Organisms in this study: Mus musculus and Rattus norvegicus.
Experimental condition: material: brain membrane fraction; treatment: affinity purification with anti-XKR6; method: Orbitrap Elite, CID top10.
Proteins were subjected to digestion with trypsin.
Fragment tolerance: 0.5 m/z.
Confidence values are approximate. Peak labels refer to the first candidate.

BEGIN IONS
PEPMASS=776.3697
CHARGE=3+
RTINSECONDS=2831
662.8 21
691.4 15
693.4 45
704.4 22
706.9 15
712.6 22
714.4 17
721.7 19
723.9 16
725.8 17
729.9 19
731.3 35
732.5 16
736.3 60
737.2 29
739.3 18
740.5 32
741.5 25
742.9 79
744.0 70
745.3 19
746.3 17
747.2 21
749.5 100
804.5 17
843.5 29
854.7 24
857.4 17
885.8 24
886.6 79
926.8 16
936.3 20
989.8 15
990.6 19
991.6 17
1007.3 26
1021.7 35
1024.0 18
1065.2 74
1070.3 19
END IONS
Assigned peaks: [(693.4, "y12^2+"), (714.4, "y7"), (742.9, "b13^2+ or y20^3+"), (843.5, "y8"), (886.6, "y15^2+"), (936.3, "y16^2+"), (990.6, "y9"), (1007.3, "b18^2+"), (1021.7, "y18^2+"), (1065.2, "y19^2+")]
Suggested sequence: TPSGNVWVTHEEM[+15.9949]ENLTAPAK
Match confidence: 0.99
Other contenders: none
PTMs: oxidation on M13
Chemical formula: C100H155N27O35S
Cleavages seen: 9 of 20
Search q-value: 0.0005
Organism: Mus musculus
Order not fixed by the main ion series: T1-P2, G4-N5, W7-T9, H10-E12, N15-A18, P19-K21